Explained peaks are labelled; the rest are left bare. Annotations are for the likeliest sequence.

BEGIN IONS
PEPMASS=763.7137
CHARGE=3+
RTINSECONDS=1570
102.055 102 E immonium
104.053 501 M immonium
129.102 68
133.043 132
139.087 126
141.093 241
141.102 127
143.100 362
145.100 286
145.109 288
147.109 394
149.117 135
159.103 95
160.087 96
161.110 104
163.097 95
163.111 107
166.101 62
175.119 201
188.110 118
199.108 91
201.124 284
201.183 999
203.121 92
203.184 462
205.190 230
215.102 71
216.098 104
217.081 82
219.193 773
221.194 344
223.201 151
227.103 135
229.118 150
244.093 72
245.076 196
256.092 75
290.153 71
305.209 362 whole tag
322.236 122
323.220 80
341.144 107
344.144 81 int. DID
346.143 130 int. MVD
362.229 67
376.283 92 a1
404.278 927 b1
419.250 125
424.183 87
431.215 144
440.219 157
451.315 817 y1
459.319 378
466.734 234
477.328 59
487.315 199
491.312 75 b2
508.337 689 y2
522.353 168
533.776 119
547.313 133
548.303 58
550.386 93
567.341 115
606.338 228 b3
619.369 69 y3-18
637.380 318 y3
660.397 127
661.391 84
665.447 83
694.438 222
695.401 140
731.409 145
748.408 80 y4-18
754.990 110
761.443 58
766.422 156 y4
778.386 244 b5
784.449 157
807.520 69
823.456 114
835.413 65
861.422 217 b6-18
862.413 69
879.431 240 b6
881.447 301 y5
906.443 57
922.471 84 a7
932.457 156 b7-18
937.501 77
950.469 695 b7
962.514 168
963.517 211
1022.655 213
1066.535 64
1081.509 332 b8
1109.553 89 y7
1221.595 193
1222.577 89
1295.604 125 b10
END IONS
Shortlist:
1) [iTRAQ8plex]-VSDGDTAMVDIDEEGK[iTRAQ8plex] (99%)
Modified residues: an iTRAQ 8-plex tag on the N-terminus and an iTRAQ 8-plex tag on K16; Chemical formula: C81[13C]14H157N23[15N]2O37S; Mass error: -4.8 ppm; Matched intensity: 36%; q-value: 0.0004; Source protein: ATP-dependent Clp protease ATPase subunit (MAE_59550, B0JJ69); Residues: 789-804; Protein's organism: Microcystis aeruginosa; Measured neutral mass: 2288.119 Da; Residues the ladder does not order: G4-D5

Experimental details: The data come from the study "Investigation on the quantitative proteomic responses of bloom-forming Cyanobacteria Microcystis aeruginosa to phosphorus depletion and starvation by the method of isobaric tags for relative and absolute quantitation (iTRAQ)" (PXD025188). The specimen is from Microcystis aeruginosa. The sample: strain: FACHB-905; material: cells; medium: BG-11 with varied phosphorus; time: 7 days; mixed conditions: phosphorus 5.4 mg/L (2 replicates), 0.054 mg/L (3 replicates), 0 mg/L (3 replicates); fraction: SCX fraction 5. Proteins were digested with trypsin. Acquired on Q Exactive HF with HCD.